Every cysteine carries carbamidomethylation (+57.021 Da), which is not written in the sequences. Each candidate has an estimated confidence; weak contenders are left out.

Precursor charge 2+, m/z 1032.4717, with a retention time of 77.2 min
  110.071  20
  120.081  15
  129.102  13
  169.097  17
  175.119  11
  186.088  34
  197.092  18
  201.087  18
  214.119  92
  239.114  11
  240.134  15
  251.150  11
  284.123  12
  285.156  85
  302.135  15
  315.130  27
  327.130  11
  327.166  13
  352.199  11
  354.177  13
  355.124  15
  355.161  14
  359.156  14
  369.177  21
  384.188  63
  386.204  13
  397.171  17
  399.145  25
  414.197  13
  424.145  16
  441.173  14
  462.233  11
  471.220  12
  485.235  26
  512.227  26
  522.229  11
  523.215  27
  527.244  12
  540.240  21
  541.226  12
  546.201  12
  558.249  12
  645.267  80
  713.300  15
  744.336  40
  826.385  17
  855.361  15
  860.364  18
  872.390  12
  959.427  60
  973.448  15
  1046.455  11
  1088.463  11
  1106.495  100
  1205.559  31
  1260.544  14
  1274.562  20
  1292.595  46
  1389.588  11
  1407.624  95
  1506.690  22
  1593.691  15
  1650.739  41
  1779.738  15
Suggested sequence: VNAEGSVDSVFSQVCTHLD - 99%
Modifications: only the fixed ones | Molecular formula: C86H134N24O33S | Calculated mass: 2062.9266 Da | Error: +1.1 ppm | Source protein: Adenylate kinase isoenzyme 1 (AK1, P00568) | Location: 173-191 | Neutral mass: 2062.929 Da | Residues whose order the peaks leave open: V1-N2, H17-D19
Peak assignments: H immonium 110.07, F immonium 120.08, NA internal 186.09, b(2)-17 197.09, AE internal 201.09, b(2) 214.12, TH internal 239.11, HL internal 251.15, SVD-18 internal 284.12, b(3) 285.16, SVD internal 302.14, NAE internal 315.13, THL internal 352.20, GSVD internal 359.16, y(3) 384.19, a(4) 386.20, b(4)-17 397.17, CTH internal 399.15, b(4) 414.20, VFSQ internal 462.23, b(5) 471.22, y(4) 485.24, CTHL internal 512.23, b(6)-18 540.24, b(6)-17 541.23, b(6) 558.25, y(5) 645.27, y(6) 744.34, y(7)-17 855.36, y(7) 872.39, y(8) 959.43, y(9) 1106.50, y(10) 1205.56, y(11) 1292.60, y(12) 1407.62, y(13) 1506.69, y(15) 1650.74

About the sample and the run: Source species: Homo sapiens. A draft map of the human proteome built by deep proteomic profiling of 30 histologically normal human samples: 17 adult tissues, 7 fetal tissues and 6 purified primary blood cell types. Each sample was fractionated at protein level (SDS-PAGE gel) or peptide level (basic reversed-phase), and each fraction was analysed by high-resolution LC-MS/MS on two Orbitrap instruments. Recorded for this sample: clinical group: histologically normal; time: adult; material: spinal cord; extract: basic reversed-phase peptide fractionation; method: basic reversed-phase fractionation, LTQ Orbitrap Elite; fraction: 10. The technique used to fragment the peptides was HCD.